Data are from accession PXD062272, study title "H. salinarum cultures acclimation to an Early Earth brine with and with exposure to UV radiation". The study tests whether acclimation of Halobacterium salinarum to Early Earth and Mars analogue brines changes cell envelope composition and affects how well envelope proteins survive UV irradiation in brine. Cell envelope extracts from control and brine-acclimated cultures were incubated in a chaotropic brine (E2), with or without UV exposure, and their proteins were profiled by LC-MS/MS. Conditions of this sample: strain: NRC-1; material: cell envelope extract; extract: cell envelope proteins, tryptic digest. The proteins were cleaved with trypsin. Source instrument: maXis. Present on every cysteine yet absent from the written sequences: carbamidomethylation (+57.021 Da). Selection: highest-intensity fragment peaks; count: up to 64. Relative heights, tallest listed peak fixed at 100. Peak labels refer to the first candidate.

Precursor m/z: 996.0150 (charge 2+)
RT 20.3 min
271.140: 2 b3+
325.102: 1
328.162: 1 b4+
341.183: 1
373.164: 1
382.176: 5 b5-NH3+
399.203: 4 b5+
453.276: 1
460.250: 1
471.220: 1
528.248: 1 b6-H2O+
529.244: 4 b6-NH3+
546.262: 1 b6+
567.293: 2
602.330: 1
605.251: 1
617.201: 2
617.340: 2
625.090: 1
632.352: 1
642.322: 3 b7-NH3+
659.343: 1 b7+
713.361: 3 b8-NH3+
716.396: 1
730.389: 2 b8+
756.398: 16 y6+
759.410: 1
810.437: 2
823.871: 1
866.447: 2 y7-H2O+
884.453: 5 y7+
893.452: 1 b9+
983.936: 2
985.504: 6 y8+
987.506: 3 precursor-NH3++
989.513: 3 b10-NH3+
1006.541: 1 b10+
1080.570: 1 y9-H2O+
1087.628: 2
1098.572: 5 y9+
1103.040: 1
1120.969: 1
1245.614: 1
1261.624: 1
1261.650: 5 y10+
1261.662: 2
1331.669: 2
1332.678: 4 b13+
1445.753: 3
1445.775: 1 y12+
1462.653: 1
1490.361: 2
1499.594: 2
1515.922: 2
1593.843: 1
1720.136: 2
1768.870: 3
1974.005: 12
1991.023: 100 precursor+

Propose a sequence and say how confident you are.
1. QAAGAFIAYLTQPDQQLR - 99%

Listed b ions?
b3, b4, b5, b6, b7, b8, b9, b10 and b13.